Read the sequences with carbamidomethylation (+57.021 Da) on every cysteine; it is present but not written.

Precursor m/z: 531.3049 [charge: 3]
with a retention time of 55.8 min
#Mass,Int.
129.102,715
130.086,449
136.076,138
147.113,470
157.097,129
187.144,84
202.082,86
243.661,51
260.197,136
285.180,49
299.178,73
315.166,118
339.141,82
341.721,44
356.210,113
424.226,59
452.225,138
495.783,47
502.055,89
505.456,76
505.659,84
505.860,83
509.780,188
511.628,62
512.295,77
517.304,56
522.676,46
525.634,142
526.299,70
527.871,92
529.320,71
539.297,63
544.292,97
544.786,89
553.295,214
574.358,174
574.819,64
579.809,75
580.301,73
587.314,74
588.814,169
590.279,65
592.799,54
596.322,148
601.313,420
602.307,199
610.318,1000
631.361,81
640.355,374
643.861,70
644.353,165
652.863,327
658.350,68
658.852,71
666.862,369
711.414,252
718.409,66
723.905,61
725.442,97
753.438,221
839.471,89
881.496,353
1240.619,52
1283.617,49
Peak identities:
mz,ion
147.113,y1
260.197,y2
187.144,y3^2+
574.358,y5
711.414,y6
356.210,y6^2+
839.471,y7
718.409,y12^2+
157.097,b1
512.295,b4
640.355,b5
753.438,b6
881.496,b7
509.780,b8^2+
553.295,b9^2+
610.318,b10^2+
666.862,b11^2+
130.086,y1-NH3
596.322,y10-NH3^2+
544.292,b9-H2O^2+
544.786,b9-NH3^2+
601.313,b10-H2O^2+
658.350,b11-NH3^2+
129.102,a1
725.442,a6
525.634,precursor-NH3^3+
202.082,SN internal
315.166,SNI internal
339.141,HSN internal
452.225,HSNI internal
658.852,b11-NH3^2+ 13C
Best candidate: [+43.0058]-LARQQLQHSNIIK
Match probability: 0.85
PTMs: carbamylation on the N-terminus
Mass error: -1.6 ppm
Explained intensity: 71%
Bond coverage: 10 of 12
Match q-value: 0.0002
From protein: TATA element modulatory factor (LOC113498367, A0A7E5W0R4)
Organism: Trichoplusia ni
Measured neutral mass: 1590.893 Da
Residues whose order the peaks leave open: A2-Q4

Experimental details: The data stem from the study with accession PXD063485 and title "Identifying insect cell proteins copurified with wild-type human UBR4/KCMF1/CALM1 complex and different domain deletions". Species of origin: Trichoplusia ni. Experimental condition: strain: High Five cells; material: purified recombinant human UBR4/KCMF1/CALM1 complex with copurified insect proteins; extract: HisTrap affinity and size-exclusion purification. Peptides were generated by digestion with trypsin. MS/MS on Orbitrap Exploris 480, fragmentation by HCD.